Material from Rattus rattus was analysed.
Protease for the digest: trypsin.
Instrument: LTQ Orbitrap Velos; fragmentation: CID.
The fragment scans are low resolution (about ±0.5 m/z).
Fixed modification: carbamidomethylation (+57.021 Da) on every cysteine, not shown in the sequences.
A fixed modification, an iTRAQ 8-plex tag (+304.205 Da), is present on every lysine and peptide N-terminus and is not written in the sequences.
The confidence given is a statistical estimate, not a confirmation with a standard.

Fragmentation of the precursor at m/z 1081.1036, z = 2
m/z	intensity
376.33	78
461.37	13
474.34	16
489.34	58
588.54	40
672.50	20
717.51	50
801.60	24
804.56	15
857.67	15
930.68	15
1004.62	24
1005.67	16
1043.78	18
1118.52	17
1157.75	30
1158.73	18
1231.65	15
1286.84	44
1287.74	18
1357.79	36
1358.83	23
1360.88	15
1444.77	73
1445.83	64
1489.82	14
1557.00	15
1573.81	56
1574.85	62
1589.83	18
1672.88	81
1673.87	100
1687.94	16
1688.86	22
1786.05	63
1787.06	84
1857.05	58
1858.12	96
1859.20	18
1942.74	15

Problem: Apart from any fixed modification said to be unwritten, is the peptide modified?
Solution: No reportable modification.

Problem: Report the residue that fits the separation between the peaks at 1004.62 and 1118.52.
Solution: It works out to 113.90, which fits asparagine (N) (residue mass 114.04).

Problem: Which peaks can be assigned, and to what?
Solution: 474.34 y4, 672.50 y6 +VV, 801.60 y7 +E, 930.68 y8 +E, 1043.78 y9 +L, 1157.75 y10 +N, 1286.84 y11 +E, 1357.79 y12 +A, 1444.77 y13 +S, 1573.81 y14 +E, 1672.88 y15 +V, 1786.05 y16 +I, 376.33 b1 +A, 489.34 b2 +I, 588.54 b3 +V, 717.51 b4 +E, 804.56 b5 +S, 1004.62 b7 +AE, 1118.52 b8 +N, 1231.65 b9 +L, 1360.88 b10 +E, 1489.82 b11 +E, 1687.94 b13 +VV, 857.67 b6-H2O, 1857.05 b15-NH3, 461.37 a2, 1005.67 b7 isotope, 1158.73 y10 isotope, 1287.74 y11 isotope, 1358.83 y12 isotope, 1445.83 y13 isotope, 1574.85 y14 isotope, 1673.87 y15 isotope, 1787.06 y16 isotope

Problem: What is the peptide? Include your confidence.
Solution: {"AIVESAENLEEVVSVLR": "confident"}

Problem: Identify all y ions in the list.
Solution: y4, y6, y7, y8, y9, y10, y11, y12, y13, y14, y15 and y16.

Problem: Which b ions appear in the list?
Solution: b1, b2, b3, b4, b5, b7, b8, b9, b10, b11 and b13.

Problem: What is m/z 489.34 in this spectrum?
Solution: The peak at m/z 489.34 is assigned to b2, which represents the first 2 residues (AI), charge 1+.